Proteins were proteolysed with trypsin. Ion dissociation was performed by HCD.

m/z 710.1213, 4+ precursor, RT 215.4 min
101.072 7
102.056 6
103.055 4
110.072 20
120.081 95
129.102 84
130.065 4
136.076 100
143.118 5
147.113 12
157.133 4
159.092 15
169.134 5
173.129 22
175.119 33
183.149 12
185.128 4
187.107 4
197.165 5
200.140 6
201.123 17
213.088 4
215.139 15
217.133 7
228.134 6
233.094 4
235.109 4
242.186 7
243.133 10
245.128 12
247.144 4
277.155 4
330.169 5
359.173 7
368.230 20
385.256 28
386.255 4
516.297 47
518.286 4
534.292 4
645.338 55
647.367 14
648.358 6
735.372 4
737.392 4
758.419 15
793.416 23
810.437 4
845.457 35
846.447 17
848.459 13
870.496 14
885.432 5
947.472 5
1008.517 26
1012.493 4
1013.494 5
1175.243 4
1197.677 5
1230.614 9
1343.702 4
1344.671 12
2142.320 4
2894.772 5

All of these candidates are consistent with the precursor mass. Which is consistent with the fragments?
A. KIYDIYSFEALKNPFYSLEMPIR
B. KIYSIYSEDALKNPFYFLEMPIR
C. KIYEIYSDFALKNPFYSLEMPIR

Candidate C, KIYEIYSDFALKNPFYSLEMPIR. Matched fragment ions of the b and y series: 11 for A, 6 for B and 15 for C.

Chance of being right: 0.99
Ions assigned: 102.056 -> immonium E, 120.081 -> immonium F, 136.076 -> immonium Y, 157.133 -> AL-CO internal, 173.129 -> SL-CO internal, 175.119 -> y1, 185.128 -> AL internal, 201.123 -> SL internal, 215.139 -> EI-CO internal, 217.133 -> PF-CO internal, 242.186 -> b2, 243.133 -> EI internal, 245.128 -> PF internal, 277.155 -> IY internal, 359.173 -> NPF internal, 368.230 -> y3-NH3, 385.256 -> y3, 516.297 -> y4, 534.292 -> b4, 645.338 -> y5, 647.367 -> b5, 758.419 -> y6, 793.416 -> b13++, 810.437 -> b6, 845.457 -> y7, 1008.517 -> y8, 1012.493 -> b8, 1013.494 -> b8 13C, 1230.614 -> b10, 1343.702 -> b11